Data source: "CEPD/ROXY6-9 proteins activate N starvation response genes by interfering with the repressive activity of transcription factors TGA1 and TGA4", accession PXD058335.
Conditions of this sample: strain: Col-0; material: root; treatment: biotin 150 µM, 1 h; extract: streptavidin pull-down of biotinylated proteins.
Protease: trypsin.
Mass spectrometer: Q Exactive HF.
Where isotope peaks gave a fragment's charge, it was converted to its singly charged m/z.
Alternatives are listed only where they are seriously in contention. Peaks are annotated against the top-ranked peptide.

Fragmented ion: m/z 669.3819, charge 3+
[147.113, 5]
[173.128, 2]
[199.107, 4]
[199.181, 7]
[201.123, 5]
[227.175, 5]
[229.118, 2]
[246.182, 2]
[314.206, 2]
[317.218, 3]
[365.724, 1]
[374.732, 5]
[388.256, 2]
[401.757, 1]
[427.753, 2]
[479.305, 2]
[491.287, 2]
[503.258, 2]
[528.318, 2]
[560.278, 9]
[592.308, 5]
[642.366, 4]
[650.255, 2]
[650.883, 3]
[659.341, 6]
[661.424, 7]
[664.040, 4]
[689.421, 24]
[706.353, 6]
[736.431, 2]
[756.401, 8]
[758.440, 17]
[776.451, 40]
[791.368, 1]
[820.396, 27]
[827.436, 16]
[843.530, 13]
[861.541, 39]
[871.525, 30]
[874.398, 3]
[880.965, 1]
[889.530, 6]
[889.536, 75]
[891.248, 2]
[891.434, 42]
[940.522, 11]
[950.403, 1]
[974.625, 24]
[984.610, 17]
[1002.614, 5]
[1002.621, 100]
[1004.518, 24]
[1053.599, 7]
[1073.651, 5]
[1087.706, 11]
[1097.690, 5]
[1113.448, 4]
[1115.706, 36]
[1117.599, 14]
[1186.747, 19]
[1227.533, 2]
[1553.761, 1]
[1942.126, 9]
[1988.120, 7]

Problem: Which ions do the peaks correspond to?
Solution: y1 147.113; internal-SI-CO 173.128; internal-IL-CO 199.181; internal-SI 201.123; internal-IL 227.175; y2 246.182; internal-SIL 314.206; y3 317.218; y4 388.256; y6 592.308; a6 661.424; b6 689.421; y7 706.353; b14^2 736.431; y8-CH4SO 756.401; b7-H2O 758.440; b7 776.451; y8 820.396; y9-CH4SO 827.436; a8 861.541; b8-H2O 871.525; y9-NH3 874.398; b8 889.536; y9 891.434; y10-CH4SO 940.522; a9 974.625; b9-H2O 984.610; b9 1002.621; y10 1004.518; y11-CH4SO 1053.599; a10 1087.706; b10-H2O 1097.690; b10 1115.706; y11 1117.599; b11 1186.747

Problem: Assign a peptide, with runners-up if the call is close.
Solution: GKRPIHSILIANNGM[Oxidation]AAVK
Probability correct: 99%
Could also be: none in contention

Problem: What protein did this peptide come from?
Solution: Acetyl-CoA carboxylase 1 (ACC1, Q38970), residues 33 to 51; the same sequence is also encoded elsewhere (other genes: 3).

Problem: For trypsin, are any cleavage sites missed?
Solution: The count is 1, after K2.

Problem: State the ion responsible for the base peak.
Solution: At m/z 1002.621: b9, corresponding to the first 9 residues (GKRPIHSIL), charge 1+.

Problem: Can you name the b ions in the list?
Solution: b6, b7, b8, b9, b10, b11 and b14.